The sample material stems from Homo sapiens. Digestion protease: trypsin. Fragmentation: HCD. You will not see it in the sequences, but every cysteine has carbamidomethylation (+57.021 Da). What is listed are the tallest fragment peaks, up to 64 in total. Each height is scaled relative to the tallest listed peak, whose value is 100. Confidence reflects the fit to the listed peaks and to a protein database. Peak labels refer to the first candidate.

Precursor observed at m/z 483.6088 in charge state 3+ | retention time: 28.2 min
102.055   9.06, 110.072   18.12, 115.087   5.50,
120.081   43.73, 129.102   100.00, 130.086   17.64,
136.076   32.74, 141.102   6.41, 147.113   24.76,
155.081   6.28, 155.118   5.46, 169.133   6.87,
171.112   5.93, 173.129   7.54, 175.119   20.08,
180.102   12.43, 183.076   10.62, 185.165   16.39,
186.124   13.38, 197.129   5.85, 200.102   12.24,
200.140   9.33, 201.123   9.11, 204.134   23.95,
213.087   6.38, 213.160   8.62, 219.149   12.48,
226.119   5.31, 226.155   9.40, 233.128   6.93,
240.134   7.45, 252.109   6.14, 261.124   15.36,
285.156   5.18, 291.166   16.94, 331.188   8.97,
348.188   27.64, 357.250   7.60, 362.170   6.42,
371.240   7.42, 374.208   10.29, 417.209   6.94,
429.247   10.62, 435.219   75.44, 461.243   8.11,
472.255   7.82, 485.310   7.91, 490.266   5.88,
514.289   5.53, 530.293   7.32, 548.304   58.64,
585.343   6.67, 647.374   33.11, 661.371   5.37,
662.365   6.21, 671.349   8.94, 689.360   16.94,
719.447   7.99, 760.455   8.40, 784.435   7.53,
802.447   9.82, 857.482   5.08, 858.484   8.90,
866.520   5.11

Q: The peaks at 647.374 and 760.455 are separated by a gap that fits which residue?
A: The gap comes to 113.081. The residue that fits is leucine or isoleucine (L/I), residue mass 113.084.

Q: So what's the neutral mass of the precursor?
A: A neutral mass of 1447.805 Da follows from (m/z − 1.00728) × 3.

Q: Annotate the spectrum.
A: 147.11: y1 | 204.13: y2 | 291.17: y3 | 348.19: y4 | 435.22: y5 | 548.30: y6 | 647.37: y7 | 760.46: y8 | 200.10: b2 | 429.25: b4 | 689.36: b6 | 802.45: b7 | 129.10: y1-H2O | 130.09: y1-NH3 | 186.12: y2-H2O | 417.21: y5-H2O | 530.29: y6-H2O | 183.08: b2-NH3 | 671.35: b6-H2O | 784.44: b7-H2O | 661.37: a6 | 173.13: internal LS-CO | 185.17: internal IV-CO | 201.12: internal LS | 213.16: internal IV | 233.13: internal PY-CO | 261.12: internal PY | 362.17: internal TPY | 374.21: internal PYI | 490.27: internal KTPY | 136.08: imm. Y

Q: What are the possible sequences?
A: AQKTPYIVLSGSGK
Confidence: near certain

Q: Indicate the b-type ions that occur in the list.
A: b2, b4, b6 and b7.

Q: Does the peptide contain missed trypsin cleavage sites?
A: 1 altogether: after K3.

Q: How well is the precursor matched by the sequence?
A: Calc. m/z 483.6084, error +0.8 ppm.